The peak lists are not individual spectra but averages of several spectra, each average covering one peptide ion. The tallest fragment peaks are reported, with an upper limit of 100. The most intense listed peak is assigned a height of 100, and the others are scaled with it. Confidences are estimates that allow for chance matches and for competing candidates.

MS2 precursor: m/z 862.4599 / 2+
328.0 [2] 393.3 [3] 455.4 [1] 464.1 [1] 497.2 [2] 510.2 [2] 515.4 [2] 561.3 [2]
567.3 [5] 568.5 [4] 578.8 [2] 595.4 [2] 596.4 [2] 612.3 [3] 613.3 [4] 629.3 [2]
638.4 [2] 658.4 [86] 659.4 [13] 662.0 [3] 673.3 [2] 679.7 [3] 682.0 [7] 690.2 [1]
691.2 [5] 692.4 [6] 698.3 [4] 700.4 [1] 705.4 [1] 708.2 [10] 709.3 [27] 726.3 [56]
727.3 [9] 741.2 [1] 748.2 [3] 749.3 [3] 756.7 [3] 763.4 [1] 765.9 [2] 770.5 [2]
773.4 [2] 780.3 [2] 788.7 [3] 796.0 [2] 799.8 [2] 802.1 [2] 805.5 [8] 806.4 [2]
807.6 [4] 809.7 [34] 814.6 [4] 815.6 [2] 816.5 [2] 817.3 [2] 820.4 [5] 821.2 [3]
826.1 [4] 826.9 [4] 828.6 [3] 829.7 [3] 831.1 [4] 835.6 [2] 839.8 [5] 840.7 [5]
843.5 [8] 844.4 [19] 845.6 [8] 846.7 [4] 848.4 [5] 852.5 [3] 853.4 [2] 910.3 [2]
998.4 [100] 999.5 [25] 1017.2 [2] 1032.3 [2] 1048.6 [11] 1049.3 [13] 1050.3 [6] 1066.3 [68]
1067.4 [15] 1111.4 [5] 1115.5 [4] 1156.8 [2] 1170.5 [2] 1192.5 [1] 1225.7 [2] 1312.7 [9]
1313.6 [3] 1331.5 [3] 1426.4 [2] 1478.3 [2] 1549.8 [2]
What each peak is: y3 +FAR 393.3, y5 +PA 561.3, y6 +P 658.4, y10 998.4, y13 +SNI 1312.7, b7 726.3, b11 1066.3, b14 +PPA 1331.5, b6-NH3 596.4, b7-H2O 708.2, b7-NH3 709.3, b11-H2O 1048.6, b11-NH3 1049.3, a7 698.3, y16 2+ or b8-H2O 805.5, y6 isotope 659.4, b7 isotope 727.3, y10 isotope 999.5, b11-NH3 isotope 1050.3, b11 isotope 1067.4
Suggested sequence: NPSLSNIPSGVPPAFAR (99%)
PTMs: none
Monoisotopic mass: 1722.9053 Da
Explained intensity: 64%
Bond coverage: 5 of 16
Protein: Transcription factor atf1 (atf1, P52890)
Location: 113-129

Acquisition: Sample organism: Schizosaccharomyces pombe. Fragmentation type: CID. Fragments were measured at unit resolution, so match them within 0.5 m/z.